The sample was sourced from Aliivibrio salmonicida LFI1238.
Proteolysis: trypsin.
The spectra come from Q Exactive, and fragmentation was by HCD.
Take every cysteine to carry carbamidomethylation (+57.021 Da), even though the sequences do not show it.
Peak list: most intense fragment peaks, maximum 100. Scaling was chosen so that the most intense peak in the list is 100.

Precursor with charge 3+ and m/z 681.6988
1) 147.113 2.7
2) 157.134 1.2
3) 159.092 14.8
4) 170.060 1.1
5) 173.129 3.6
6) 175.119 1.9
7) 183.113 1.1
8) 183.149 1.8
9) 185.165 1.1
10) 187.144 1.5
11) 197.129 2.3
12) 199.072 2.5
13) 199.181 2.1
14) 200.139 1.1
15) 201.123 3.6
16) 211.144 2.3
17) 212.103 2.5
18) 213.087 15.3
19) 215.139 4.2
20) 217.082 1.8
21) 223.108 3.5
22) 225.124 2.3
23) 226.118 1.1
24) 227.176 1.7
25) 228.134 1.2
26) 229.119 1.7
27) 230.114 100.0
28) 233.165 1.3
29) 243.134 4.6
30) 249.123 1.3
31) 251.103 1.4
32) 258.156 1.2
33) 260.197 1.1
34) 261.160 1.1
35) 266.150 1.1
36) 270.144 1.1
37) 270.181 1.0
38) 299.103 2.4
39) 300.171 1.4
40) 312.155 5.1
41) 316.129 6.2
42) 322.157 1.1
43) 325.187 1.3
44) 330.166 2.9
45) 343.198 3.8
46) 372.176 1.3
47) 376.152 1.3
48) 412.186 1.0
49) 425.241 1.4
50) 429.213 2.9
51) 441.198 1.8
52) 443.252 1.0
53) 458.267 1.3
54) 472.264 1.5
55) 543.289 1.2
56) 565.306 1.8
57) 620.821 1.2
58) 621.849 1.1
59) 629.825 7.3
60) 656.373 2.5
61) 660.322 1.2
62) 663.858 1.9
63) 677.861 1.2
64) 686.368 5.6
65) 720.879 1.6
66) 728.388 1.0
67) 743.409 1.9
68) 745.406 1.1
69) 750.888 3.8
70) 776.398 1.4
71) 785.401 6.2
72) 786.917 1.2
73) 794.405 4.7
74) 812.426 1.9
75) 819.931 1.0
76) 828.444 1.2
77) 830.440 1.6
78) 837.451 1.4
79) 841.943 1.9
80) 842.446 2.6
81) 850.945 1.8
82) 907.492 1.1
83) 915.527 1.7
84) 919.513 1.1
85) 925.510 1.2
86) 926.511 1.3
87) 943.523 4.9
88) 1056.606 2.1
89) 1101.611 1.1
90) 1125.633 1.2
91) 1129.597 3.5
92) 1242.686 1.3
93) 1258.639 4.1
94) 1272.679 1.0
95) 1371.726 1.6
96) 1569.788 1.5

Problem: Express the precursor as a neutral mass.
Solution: Neutral mass: 2042.075 Da; formula: (m/z − 1.00728) × 3.

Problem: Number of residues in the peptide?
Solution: 17 residues in total.

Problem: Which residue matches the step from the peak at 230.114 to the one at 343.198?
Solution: The distance between the peaks is 113.084, which fits the residue mass of leucine or isoleucine (L/I), 113.084.

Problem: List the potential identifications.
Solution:
1. KREELSSLWELESILPN [0.99]

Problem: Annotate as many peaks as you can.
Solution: immonium W at 159.092, int(LS-CO) at 173.129, int(LS-H2O) at 183.113, int(LP-CO) at 183.149, int(ES-H2O) at 199.072, int(IL-CO) at 199.181, int(LS) at 201.123, int(LP) at 211.144, y2-H2O at 212.103, y2-NH3 at 213.087, int(EL-CO) at 215.139, int(ES) at 217.082, int(EL-H2O) at 225.124, int(IL) at 227.176, y2 at 230.114, int(EL) at 243.134, int(LW) at 300.171, int(ELS-H2O) at 312.155, int(WE) at 316.129, y3-H2O at 325.187, int(ELS) at 330.166, y3 at 343.198, int(EEL) at 372.176, int(LWE) at 429.213, int(LESI) at 443.252, b8²⁺ at 472.264, b4 at 543.289, b9²⁺ at 565.306, b10-H2O²⁺ at 620.821, b10²⁺ at 629.825, b5 at 656.373, b11-NH3²⁺ at 677.861, b11²⁺ at 686.368, b6 at 743.409, b12²⁺ at 750.888, b13-H2O²⁺ at 785.401, b13²⁺ at 794.405, b7-H2O at 812.426, b7 at 830.440, b14-H2O²⁺ at 841.943, b14-H2O²⁺ M+1 at 842.446, b14²⁺ at 850.945, b15²⁺ at 907.492, a8 at 915.527, b8-H2O at 925.510, b8-H2O M+1 at 926.511, b8 at 943.523, a9 at 1101.611, b9 at 1129.597, b10 at 1258.639, b11 at 1371.726, b13-H2O at 1569.788

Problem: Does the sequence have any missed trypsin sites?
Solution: The chain stayed uncut after K1 and R2, which makes 2.

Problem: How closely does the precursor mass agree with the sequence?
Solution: Calculated m/z: 681.6967; error: +3.0 ppm.

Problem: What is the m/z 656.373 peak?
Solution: That's b5 at m/z 656.373, in other words the first 5 residues (KREEL), charge 1+.

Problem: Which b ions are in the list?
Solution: b4, b5, b6, b7, b8, b9, b10, b11, b12, b13, b14 and b15.